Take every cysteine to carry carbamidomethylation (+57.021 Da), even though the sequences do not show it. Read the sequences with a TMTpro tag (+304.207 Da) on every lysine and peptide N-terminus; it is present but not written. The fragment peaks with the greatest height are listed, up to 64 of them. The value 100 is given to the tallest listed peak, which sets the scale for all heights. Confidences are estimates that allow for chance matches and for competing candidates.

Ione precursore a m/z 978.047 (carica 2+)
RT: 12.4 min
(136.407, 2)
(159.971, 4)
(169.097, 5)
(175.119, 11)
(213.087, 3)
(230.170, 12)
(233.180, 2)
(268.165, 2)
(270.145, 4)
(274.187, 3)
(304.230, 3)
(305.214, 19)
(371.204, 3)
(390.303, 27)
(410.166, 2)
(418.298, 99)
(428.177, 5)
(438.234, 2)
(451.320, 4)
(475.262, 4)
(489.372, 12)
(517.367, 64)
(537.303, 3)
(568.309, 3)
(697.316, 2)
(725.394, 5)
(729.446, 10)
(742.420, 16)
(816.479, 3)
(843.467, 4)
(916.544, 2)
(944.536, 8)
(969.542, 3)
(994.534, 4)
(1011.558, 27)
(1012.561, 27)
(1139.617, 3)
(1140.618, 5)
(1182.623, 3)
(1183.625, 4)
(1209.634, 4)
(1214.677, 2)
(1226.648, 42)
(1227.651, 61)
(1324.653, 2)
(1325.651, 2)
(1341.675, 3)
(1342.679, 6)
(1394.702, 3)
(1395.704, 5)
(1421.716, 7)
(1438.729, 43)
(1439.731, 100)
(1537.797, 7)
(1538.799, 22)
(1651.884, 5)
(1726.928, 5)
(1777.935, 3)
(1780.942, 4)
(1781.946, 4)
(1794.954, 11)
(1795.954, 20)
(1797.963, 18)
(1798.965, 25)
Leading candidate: LVPDSQPATPAVSNVR
Estimated confidence: secure, 99%
Modified residues: only the fixed ones
Monoisotopic mass: 1954.0808 Da
Intensity explained: 65%
Bond coverage: 11 of 15
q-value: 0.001
Observed mass: 1954.079 Da
Stretches of unproven order: P7-A8, P10-V12, S13-N14
Fragment assignments:
- b(1), 418.298
- b(2), 517.367
- y(12) isotope, 1227.651
- y(14), 1438.729
- y(12), 1226.648
- a(1), 390.303
- y(10) isotope, 1012.561
- y(10), 1011.558
- cleaved tag, 305.214
- y(7), 742.420
- a(2), 489.372
- y(1), 175.119
- b(4), 729.446
- b(6), 944.536
- y(15), 1537.797
- internal PDSQ, 428.177
- y(7)-NH3, 725.394
- internal PA, 169.097
- y(4), 475.262
- internal PAT, 270.145
- y(8), 843.467
- y(10)-NH3, 994.534
- b(5), 816.479
- y(11), 1139.617
- y(13), 1341.675
- parent-NH3++, 969.542
- internal PATPAV, 537.303
- y(3)-NH3, 371.204
- internal PD, 213.087
- internal PAVSNV, 568.309
- y(2), 274.187
- y(13)-NH3 isotope, 1325.651
- y(13)-NH3, 1324.653
- internal PAV, 268.165
- internal PATPA, 438.234
- a(6), 916.544

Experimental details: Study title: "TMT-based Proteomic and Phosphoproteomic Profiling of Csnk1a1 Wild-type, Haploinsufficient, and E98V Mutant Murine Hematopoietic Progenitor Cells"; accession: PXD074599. Source species: Mus musculus. The study profiles the proteome and phosphoproteome of murine hematopoietic progenitor cells carrying different Csnk1a1 genotypes: wild type, heterozygous floxed, Cre-excised haploinsufficient (modelling del(5q) MDS) and the E98V point mutant. All genotypes were multiplexed with TMTpro 16-plex labelling, and the pooled peptides were high-pH fractionated, with phosphopeptides enriched for the phosphoproteome. Enzyme: trypsin. Spectra from Orbitrap Exploris 480, fragmentation method HCD.